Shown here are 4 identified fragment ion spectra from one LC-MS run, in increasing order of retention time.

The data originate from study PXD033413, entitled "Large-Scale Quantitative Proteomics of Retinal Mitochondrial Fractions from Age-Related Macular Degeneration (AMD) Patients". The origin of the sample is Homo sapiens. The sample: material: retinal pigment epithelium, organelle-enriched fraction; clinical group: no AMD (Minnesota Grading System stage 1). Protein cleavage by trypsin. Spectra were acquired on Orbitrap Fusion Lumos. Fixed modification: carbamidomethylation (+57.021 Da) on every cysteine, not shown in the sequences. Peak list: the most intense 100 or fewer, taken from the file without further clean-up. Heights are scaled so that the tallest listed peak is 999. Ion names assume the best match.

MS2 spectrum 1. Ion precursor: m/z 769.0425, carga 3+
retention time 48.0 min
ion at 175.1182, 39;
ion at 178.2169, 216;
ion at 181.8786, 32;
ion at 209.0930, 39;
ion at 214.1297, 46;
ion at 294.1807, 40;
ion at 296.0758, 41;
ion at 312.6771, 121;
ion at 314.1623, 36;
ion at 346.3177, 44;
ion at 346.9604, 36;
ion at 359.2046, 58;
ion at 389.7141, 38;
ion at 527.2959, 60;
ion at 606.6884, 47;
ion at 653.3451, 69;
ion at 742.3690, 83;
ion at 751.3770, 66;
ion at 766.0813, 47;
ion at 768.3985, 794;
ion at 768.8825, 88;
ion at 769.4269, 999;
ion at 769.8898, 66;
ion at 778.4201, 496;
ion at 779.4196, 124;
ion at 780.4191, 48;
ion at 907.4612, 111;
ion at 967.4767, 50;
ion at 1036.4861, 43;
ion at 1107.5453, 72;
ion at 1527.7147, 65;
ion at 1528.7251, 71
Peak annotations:
y1 +R: 175.1182
y3 +PS: 359.2046
y5 +PA: 527.2959
y6++ +P: 312.6771
y8 +PG: 778.4201
y8++: 389.7141
y9 +E: 907.4612
b2 +GR: 214.1297
b7: 742.3690
b9 +PQ: 967.4767
b14: 1527.7147
y8 isotope: 779.4196
y8 2nd isotope: 780.4191
b14 isotope: 1528.7251
ID: GRPGLCTPQCASLEPGPPAPSR
ID confidence: 0.90
Next best: none found
Modified residues: only the fixed ones
Mass error: -2.0 ppm
Source protein: Peroxisomal leader peptide-processing protease (TYSND1, Q2T9J0)
Location: 101-122
Organism: Homo sapiens
Neutral mass: 2304.106 Da

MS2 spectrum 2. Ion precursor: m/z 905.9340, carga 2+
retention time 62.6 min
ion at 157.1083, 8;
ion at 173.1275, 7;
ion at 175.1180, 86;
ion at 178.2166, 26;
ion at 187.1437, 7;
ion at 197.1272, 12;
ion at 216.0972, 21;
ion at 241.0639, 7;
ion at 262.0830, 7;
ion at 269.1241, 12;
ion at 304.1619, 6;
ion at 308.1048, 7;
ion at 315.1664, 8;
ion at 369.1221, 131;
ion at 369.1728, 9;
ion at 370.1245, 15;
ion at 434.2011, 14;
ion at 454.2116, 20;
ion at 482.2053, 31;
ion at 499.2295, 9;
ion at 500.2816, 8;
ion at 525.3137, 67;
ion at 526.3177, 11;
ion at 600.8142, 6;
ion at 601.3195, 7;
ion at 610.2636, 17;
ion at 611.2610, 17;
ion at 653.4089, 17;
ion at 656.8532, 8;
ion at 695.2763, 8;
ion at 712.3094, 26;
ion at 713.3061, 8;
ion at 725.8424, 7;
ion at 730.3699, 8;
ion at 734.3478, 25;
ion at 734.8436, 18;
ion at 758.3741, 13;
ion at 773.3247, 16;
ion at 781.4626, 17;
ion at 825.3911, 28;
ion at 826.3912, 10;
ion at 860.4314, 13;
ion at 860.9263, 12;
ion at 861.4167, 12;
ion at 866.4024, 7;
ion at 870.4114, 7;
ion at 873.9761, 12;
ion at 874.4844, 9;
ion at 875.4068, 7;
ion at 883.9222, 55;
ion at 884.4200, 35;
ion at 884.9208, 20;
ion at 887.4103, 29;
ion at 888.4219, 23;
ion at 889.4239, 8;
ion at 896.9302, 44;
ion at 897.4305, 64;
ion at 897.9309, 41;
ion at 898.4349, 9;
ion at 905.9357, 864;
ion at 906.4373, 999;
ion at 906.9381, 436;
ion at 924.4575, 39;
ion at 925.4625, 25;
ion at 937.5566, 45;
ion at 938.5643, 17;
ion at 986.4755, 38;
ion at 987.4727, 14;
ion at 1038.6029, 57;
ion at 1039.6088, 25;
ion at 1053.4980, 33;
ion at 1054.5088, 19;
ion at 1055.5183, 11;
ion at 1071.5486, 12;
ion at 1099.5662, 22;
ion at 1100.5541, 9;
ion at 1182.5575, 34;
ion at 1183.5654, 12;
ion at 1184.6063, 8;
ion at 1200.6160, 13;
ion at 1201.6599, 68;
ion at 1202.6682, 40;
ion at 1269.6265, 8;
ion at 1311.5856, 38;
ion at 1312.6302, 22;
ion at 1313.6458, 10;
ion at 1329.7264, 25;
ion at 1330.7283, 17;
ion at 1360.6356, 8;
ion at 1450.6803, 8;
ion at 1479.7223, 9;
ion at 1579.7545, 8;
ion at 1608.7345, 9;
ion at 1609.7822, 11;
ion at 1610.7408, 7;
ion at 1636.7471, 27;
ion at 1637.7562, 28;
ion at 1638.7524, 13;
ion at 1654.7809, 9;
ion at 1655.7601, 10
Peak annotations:
y1 +R: 175.1180
y2 +E: 304.1619
y5 +TCF: 712.3094
y6 +I: 825.3911
y7 +V: 924.4575
y8 +E: 1053.4980
y9 +E: 1182.5575
y10 +E: 1311.5856
y11++ +R: 734.3478
b4: 500.2816
b6 +EE: 758.3741
b7 +E: 887.4103
b8 +V: 986.4755
b9 +I: 1099.5662
b10 +T: 1200.6160
b10++: 600.8142
b11 +C: 1360.6356
b13 +FE: 1636.7471
y1-H2O: 157.1083
y3-NH3: 434.2011
y5-NH3: 695.2763
y11-NH3: 1450.6803
y11-NH3++: 725.8424
b2-H2O: 197.1272
a2: 187.1437
a6: 730.3699
prec-H2O++: 896.9302
prec-NH3++: 897.4305
prec++: 905.9357
internal TC: 262.0830
internal CF: 308.1048
b10++ isotope: 601.3195
y11++ isotope: 734.8436
y6 isotope: 826.3912
prec-NH3++ isotope: 897.9309
prec-NH3++ 2nd isotope: 898.4349
prec++ isotope: 906.4373
prec++ 2nd isotope: 906.9381
y7 isotope: 925.4625
b8 isotope: 987.4727
y8 isotope: 1054.5088
y8 2nd isotope: 1055.5183
y9 isotope: 1183.5654
b13 isotope: 1637.7562
b13 2nd isotope: 1638.7524
ID: LTEREEEVITCFER
ID confidence: 0.99
Next best: none found
Modified residues: only the fixed ones
Mass error: -1.8 ppm
Source protein: Tetratricopeptide repeat protein 7A (TTC7A, Q9ULT0)
Location: 189-202
Organism: Homo sapiens
Neutral mass: 1809.853 Da

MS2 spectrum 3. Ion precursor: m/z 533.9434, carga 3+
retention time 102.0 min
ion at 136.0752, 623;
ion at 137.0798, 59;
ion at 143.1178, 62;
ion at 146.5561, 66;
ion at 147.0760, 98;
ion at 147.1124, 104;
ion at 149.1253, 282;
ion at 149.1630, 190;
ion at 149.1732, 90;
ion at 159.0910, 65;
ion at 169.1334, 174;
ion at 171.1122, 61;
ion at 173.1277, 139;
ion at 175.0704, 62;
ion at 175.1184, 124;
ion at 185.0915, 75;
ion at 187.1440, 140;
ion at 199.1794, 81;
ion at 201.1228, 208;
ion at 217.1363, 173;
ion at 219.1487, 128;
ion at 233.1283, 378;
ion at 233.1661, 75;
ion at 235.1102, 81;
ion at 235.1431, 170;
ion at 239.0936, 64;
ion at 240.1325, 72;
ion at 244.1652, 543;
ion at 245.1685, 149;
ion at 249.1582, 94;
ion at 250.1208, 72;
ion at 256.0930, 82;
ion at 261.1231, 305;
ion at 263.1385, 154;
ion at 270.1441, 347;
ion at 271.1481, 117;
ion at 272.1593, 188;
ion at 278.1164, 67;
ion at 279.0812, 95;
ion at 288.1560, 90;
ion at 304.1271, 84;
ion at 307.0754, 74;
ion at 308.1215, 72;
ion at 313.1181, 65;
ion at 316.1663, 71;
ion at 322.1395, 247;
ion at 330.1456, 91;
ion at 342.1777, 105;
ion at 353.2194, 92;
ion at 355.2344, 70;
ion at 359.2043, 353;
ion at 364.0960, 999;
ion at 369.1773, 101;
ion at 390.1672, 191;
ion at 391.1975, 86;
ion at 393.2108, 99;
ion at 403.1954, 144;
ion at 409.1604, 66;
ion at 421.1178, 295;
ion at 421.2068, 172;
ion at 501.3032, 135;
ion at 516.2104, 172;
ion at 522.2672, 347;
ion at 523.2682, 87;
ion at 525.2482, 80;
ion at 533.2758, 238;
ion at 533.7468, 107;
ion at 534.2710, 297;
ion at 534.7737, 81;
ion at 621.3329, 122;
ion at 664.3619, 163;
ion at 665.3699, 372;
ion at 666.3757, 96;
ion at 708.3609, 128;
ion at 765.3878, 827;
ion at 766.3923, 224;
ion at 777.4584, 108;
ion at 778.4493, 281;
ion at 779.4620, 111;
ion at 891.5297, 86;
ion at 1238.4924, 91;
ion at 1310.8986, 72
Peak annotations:
y1 +R: 175.1184
y3 +PS: 359.2043
y4 +Y: 522.2672
y5 +V: 621.3329
y6 +S: 708.3609
y7 +G: 765.3878
y3-NH3: 342.1777
a2: 217.1363
internal INY: 391.1975
internal YLGS: 421.2068
imm. Y: 136.0752
imm. Y isotope: 137.0798
y4 isotope: 523.2682
y7 isotope: 766.3923
ID: LMSINYLGSVYPSR
ID confidence: 0.90
Next best: none found
Modified residues: none
Mass error: -2.7 ppm
Source protein: 3-ketodihydrosphingosine reductase (KDSR, Q06136)
Location: 141-154
Organism: Homo sapiens
Neutral mass: 1598.808 Da

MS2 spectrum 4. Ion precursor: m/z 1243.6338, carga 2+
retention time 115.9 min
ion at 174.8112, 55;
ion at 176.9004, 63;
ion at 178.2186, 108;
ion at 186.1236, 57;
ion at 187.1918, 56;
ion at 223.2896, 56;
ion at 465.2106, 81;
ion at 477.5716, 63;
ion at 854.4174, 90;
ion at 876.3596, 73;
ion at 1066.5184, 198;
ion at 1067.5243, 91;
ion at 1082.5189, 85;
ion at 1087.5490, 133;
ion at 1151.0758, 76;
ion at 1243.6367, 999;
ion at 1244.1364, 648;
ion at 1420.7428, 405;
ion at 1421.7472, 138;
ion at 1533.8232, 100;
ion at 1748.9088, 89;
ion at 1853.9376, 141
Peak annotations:
y4: 465.2106
y7 +FLE: 854.4174
y9 +VE: 1082.5189
y12 +PLK: 1420.7428
y13 +L: 1533.8232
y15 +SQ: 1748.9088
y19++: 1151.0758
b2 +GK: 186.1236
b9: 1066.5184
prec++: 1243.6367
b9 isotope: 1067.5243
prec++ isotope: 1244.1364
y12 isotope: 1421.7472
ID: GKEFEFSQLPLKVEFLECSAK
ID confidence: 0.90
Next best: none found
Modified residues: only the fixed ones
Mass error: -1.3 ppm
Source protein: Signal recognition particle receptor subunit beta (SRPRB, Q9Y5M8)
Location: 229-249
Organism: Homo sapiens
Neutral mass: 2485.253 Da